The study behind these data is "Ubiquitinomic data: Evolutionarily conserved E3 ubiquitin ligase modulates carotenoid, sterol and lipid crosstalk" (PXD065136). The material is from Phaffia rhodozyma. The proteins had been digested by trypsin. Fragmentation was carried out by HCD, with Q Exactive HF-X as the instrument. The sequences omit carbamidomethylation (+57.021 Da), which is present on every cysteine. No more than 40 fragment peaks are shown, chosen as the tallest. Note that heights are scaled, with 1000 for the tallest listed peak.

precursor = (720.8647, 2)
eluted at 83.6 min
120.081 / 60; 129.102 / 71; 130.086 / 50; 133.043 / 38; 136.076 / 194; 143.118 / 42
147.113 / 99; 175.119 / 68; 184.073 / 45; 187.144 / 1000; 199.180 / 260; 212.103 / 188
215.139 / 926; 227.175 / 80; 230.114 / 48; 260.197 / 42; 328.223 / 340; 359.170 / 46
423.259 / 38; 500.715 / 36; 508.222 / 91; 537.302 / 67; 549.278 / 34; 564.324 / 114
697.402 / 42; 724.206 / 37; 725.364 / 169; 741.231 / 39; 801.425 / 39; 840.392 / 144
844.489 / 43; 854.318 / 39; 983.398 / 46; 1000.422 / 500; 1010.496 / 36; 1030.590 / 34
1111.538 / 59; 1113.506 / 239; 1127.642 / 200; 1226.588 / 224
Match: TILICDGMNYIK (prob. 99%)
PTMs: only the fixed ones | Chemical formula: C63H105N15O19S2 | Monoisotopic mass: 1439.7153 Da | Precursor error: -0.3 ppm | Share of listed intensity explained: 78% | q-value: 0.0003 | Observed mass: 1439.715 Da
Ions assigned: 187.14 [a2], 215.14 [b2], 1000.42 [y8], 328.22 [b3], 199.18 [internal IL-CO], 1113.51 [y9], 1226.59 [y10], 136.08 [imm Y], 725.36 [y6], 840.39 [y7], 147.11 [y1], 227.18 [internal IL], 129.10 [y1-H2O], 537.30 [y4], 130.09 [y1-NH3], 983.40 [y8-NH3], 260.20 [y2], 423.26 [y3], 133.04 [imm C(cam)], 500.72 [y8²⁺]